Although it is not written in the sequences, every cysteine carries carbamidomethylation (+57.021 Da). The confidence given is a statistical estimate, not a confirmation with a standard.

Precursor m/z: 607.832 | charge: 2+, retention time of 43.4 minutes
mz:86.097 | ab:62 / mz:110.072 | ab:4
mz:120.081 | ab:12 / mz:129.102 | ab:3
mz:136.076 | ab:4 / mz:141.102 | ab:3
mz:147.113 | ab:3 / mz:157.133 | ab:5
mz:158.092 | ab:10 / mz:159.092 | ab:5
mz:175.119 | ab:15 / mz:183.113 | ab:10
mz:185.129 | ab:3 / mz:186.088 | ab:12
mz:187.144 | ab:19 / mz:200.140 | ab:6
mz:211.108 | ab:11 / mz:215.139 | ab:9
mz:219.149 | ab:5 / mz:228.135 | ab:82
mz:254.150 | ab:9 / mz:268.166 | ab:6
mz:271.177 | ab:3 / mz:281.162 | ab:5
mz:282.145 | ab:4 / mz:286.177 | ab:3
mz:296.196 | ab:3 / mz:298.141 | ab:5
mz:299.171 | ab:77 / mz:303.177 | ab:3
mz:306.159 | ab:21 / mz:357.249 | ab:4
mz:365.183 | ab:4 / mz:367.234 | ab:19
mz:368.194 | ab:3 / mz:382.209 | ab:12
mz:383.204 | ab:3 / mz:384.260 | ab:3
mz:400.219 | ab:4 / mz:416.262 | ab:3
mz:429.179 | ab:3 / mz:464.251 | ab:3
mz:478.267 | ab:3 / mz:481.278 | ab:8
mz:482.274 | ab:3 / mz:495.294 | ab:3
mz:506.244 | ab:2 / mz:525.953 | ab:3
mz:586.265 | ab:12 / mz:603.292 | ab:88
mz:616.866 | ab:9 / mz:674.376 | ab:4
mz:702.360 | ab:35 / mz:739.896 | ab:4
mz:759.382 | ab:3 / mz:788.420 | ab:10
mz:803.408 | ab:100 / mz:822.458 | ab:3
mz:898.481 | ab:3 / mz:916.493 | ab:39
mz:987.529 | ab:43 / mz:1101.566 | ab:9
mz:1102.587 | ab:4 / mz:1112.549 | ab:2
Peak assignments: 175.119 = y1 | 306.159 = y2 | 506.244 = y4 | 603.292 = y5 | 702.360 = y6 | 803.408 = y7 | 916.493 = y8 | 987.529 = y9 | 1101.566 = y10 | 228.135 = b2 | 299.171 = b3 | 158.092 = y1-NH3 | 586.265 = y5-NH3 | 898.481 = y8-H2O | 211.108 = b2-NH3 | 281.162 = b3-H2O | 282.145 = b3-NH3 | 495.294 = b5-H2O | 200.140 = a2 | 271.177 = a3 | 157.133 = int AL-CO | 185.129 = int AL | 186.088 = int NA | 187.144 = int LT-CO | 215.139 = int LT | 268.166 = int VPA | 286.177 = int ALT | 298.141 = int PAE | 400.219 = int NALT | 429.179 = int PAEM | 86.097 = imm. L/I
Match: INALTVPAEMR
How sure: confident
Modified residues: none
Formula: C52H91N15O16S
Calculated mass: 1213.6489 Da
Explained intensity: 80%
Backbone bonds with an ion: 9 of 10
Protein's organism: Frankia alni

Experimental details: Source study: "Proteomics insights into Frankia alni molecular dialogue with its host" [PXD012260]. The sample was taken from Frankia alni ACN14a. Conditions of this sample: strain: ACN14a. The protein sample was treated with trypsin for digestion. MS instrument: Q Exactive.